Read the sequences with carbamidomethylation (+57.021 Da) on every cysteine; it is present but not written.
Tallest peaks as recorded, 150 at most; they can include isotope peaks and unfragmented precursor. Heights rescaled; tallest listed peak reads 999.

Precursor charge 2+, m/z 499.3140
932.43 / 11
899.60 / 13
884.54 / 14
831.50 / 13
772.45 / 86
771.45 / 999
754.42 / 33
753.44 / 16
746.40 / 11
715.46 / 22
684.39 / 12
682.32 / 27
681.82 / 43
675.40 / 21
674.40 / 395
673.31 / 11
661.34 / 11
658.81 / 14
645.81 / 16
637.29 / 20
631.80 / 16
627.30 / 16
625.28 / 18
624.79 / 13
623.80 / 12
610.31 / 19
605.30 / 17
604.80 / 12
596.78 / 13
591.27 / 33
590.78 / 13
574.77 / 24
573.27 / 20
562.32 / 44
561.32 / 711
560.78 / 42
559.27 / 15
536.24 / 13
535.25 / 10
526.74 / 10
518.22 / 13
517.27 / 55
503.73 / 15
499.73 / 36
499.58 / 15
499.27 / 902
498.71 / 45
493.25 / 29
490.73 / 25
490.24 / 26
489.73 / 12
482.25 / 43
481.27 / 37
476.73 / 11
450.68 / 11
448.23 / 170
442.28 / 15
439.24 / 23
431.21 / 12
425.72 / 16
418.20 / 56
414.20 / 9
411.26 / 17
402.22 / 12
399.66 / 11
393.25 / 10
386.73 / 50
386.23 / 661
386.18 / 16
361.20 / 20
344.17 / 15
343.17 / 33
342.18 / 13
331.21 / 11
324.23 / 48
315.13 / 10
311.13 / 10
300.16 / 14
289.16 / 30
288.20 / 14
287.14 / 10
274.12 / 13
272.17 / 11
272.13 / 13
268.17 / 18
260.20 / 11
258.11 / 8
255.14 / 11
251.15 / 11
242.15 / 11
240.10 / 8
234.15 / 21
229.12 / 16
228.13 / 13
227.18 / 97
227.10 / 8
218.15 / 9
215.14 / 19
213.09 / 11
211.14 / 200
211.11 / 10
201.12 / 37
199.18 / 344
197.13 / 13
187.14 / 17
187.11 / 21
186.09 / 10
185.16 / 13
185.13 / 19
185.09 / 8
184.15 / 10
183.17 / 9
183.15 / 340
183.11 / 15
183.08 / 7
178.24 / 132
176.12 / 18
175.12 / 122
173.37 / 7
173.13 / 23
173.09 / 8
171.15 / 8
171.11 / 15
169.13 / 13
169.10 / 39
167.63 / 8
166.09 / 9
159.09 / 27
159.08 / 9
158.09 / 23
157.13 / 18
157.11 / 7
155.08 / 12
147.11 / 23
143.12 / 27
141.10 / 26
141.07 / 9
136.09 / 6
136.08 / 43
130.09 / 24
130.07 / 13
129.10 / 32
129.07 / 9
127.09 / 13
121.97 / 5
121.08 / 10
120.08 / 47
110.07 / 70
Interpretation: LLPLLSWR (very high)
Elemental formula: C49H80N12O10
Mass error: +1.4 ppm
Cleavages seen: 7 of 7
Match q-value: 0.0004
Measured neutral mass: 996.613 Da
Residues whose order the peaks leave open: none
Interpreted peaks:
| m/z | ion |
|---|---|
| 157.11 | y1-H2O |
| 158.09 | y1-NH3 |
| 159.09 | immonium W |
| 173.13 | internal-LS-CO |
| 175.12 | y1 |
| 176.12 | y1 iso1 |
| 183.11 | internal-LS-H2O |
| 183.15 | internal-LP-CO |
| 184.15 | internal-LP-CO iso1 |
| 199.18 | a2 |
| 201.12 | internal-LS |
| 211.14 | internal-LP |
| 227.18 | b2 |
| 274.12 | internal-SW |
| 324.23 | b3 |
| 361.20 | y2 |
| 386.23 | y6^2+ |
| 386.73 | y6^2+ iso1 |
| 431.21 | y3-NH3 |
| 448.23 | y3 |
| 561.32 | y4 |
| 562.32 | y4 iso1 |
| 674.40 | y5 |
| 675.40 | y5 iso1 |
| 753.44 | y6-H2O |
| 754.42 | y6-NH3 |
| 771.45 | y6 |
| 772.45 | y6 iso1 |
| 884.54 | y7 |

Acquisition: Sample organism: Moorella thermoacetica ATCC 39073. Experimental condition: strain: ATCC 39073. Protease used: trypsin. Fragment spectra were generated by HCD and measured on Orbitrap Fusion Lumos.